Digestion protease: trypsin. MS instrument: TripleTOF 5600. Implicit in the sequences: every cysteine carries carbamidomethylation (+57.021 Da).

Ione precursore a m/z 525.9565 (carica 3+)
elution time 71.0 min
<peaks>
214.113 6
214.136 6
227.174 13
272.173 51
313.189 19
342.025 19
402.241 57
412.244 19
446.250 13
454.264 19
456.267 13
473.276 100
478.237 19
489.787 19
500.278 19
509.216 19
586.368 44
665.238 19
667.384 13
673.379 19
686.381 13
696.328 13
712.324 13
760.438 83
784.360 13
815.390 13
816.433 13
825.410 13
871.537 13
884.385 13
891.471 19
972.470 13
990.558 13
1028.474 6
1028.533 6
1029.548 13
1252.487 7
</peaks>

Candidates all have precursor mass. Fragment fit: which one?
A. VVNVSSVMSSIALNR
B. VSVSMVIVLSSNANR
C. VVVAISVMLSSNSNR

The answer is A.

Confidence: 0.99
Assigned peaks: 402.241 y3, 473.276 y4, 586.368 y5, 760.438 y7, 891.471 y8, 990.558 y9, 313.189 b3, 816.433 b8, 667.384 b7-H2O, 972.470 b10-H2O